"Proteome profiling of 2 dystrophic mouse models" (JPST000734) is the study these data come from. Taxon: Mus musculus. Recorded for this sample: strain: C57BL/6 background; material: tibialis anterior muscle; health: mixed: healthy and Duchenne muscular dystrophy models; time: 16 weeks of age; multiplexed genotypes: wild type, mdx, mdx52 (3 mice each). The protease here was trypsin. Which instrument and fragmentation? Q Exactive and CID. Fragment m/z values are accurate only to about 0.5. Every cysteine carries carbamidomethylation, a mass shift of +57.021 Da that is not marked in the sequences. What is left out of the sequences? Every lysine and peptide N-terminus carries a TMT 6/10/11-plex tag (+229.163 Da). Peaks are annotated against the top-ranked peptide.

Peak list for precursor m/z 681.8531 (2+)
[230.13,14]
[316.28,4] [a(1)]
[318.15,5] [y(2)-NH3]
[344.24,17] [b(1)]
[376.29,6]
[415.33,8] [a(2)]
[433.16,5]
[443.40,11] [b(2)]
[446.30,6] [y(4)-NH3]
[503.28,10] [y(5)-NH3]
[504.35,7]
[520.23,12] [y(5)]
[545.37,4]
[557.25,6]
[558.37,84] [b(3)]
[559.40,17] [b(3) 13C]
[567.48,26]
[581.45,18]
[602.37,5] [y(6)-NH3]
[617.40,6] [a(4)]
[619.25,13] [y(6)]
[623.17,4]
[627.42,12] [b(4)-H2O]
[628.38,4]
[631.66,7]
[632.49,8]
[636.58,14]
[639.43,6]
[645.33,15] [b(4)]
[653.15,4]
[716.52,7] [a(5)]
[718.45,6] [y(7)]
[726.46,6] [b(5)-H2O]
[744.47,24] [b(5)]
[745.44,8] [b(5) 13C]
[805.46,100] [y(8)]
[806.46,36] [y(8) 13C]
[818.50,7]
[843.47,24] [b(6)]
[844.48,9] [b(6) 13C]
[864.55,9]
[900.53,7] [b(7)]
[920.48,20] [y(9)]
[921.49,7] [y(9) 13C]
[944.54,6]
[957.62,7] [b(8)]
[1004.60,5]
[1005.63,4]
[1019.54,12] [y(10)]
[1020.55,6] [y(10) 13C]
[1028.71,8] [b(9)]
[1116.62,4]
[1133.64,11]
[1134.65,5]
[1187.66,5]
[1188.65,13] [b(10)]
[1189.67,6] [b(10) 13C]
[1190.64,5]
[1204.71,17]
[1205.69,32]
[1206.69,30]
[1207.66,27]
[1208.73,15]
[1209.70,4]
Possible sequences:
  NVDSVVGGACR	near certain
PTMs: only the fixed ones
Precursor error: -0.6 ppm
From protein: Titin (Ttn, A2ASS6)
Residues: 5009-5019
Residues whose order the peaks leave open: none